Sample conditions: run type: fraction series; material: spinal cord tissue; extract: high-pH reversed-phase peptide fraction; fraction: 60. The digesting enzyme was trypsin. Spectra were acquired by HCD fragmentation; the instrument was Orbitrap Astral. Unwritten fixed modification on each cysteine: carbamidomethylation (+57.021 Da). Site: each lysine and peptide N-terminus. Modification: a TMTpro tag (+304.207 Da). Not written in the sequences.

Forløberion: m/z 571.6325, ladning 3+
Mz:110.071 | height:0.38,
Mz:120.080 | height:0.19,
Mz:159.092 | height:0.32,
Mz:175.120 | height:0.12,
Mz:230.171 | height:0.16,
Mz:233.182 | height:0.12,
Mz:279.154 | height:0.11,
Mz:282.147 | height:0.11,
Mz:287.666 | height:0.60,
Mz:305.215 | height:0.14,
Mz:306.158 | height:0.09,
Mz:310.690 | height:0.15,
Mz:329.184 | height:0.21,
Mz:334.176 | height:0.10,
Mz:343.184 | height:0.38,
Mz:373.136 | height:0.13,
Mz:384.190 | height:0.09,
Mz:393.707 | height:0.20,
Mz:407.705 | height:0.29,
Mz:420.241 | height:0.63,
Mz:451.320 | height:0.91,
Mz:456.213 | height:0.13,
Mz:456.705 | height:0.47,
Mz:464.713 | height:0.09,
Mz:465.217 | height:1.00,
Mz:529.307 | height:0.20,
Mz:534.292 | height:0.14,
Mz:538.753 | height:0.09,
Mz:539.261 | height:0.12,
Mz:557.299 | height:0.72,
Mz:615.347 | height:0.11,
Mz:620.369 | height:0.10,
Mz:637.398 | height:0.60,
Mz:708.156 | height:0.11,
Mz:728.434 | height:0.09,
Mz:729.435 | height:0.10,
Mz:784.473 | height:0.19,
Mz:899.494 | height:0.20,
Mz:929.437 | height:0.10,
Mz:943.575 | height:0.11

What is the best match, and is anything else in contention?
DHQEDFWK
Reliability: very strong

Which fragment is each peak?
110.071 is immonium H, 120.080 is immonium F, 159.092 is immonium W, 279.154 is b2(2+), 305.215 is intact tag, 310.690 is y2-17(2+), 334.176 is b3-18(2+), 343.184 is b3(2+), 373.136 is int QED, 407.705 is b4(2+), 420.241 is b1, 451.320 is y1, 456.213 is b5-18(2+), 456.705 is b5-17(2+), 465.217 is b5(2+), 529.307 is a2, 538.753 is b6(2+), 557.299 is b2, 620.369 is y2-17, 637.398 is y2, 784.473 is y3, 899.494 is y4, 929.437 is b5

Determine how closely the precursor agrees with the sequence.
The m/z calculates to 571.6344, so the error is -3.4 ppm.